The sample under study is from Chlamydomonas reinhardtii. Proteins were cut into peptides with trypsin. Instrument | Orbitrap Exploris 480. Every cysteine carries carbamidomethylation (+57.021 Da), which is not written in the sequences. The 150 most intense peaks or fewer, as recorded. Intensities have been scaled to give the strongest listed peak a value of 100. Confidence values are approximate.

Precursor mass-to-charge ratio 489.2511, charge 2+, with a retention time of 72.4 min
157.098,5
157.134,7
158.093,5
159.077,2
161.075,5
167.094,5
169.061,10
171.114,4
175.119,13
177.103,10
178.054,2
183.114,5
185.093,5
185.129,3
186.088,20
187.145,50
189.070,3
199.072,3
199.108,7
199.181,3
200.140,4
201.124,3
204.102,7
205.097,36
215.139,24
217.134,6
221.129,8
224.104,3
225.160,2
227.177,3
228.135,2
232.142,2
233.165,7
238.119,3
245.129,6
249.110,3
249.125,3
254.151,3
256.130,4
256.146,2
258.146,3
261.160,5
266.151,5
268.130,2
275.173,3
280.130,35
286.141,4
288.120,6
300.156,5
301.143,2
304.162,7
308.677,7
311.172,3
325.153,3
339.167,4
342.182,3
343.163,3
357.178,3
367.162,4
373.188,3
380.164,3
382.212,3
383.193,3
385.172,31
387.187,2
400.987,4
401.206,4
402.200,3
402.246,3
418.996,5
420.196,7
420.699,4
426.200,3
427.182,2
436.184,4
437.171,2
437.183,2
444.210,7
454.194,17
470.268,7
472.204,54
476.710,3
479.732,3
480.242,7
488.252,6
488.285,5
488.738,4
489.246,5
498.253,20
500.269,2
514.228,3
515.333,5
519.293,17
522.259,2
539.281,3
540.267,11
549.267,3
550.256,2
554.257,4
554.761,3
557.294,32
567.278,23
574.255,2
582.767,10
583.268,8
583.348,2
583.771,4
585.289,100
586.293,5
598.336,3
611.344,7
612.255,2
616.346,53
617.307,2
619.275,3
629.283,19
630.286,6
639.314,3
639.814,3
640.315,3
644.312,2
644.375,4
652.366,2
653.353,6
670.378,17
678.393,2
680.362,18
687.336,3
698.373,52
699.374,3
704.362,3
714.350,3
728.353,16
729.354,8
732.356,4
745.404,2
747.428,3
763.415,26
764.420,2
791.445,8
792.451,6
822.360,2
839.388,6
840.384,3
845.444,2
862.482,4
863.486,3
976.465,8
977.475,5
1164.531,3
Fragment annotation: a2 = 157.098 | b2 = 185.093 | PTG-H2O internal = 238.119 | PTG internal = 256.130 | a3 = 258.146 | b3-H2O = 268.130 | y3 = 280.130 | b3 = 286.141 | TGE internal = 288.120 | GEI internal = 300.156 | b4-H2O = 325.153 | b4 = 343.163 | PTGE internal = 385.172 | TGEI internal = 401.206 | a5 = 444.210 | b5-H2O = 454.194 | b5 = 472.204 | parent-H2O++ = 480.242 | PTGEI internal = 498.253 | a6 = 557.294 | b6-H2O = 567.278 | b6 = 585.289 | b6 M+1 = 586.293 | PTGEII internal = 611.344 | a7 = 670.378 | b7-H2O = 680.362 | b7 = 698.373 | b7 M+1 = 699.374 | b8 = 845.444
Call: SPTGEIIFGG
ID confidence: 99%
Other possibilities: none
Mods: none; Elemental formula: C44H68N10O15; Matched intensity: 40%; Cleavages seen: 7 of 9; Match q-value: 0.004; Organism: Chlamydomonas reinhardtii; Residues the ladder does not order: S1-P2